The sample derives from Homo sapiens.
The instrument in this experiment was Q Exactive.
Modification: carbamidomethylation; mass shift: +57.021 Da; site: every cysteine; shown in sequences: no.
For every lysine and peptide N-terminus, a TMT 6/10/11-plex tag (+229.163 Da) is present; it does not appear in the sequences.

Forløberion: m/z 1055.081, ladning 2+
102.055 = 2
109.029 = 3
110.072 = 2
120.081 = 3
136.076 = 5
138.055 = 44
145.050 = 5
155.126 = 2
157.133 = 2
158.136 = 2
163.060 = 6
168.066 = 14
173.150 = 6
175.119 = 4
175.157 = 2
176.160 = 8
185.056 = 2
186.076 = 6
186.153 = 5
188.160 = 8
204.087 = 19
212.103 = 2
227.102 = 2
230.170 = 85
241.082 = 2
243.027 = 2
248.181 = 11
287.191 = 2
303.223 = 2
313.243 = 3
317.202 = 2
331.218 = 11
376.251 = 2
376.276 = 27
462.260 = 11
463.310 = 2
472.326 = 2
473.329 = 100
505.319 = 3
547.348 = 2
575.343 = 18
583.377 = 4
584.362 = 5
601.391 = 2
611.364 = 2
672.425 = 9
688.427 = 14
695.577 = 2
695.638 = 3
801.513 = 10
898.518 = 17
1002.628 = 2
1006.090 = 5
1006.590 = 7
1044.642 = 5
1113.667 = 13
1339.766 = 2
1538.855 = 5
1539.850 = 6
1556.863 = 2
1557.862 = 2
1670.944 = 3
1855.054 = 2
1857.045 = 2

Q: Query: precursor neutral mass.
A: 2108.147 Da, obtained as 2 × (m/z − 1.00728).

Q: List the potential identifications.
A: TMLLLSRS[Phospho]PEAQPK
Estimated confidence: 98%

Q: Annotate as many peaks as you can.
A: imm. E = 102.055; internal PE = 227.102; tag ion = 230.170; a1 = 303.223; b1 = 331.218; y1 = 376.276; b2 = 462.260; y2 = 473.329; a3 = 547.348; b3 = 575.343; y3-18 = 583.377; y3-17 = 584.362; y3 = 601.391; y4 = 672.425; b4 = 688.427; b5 = 801.513; y6 = 898.518; precursor-98^2 = 1006.090; precursor-98^2+i = 1006.590; b7 = 1044.642; b8-98 = 1113.667; b10-98 = 1339.766; b12-98 = 1538.855; b12-98+i = 1539.850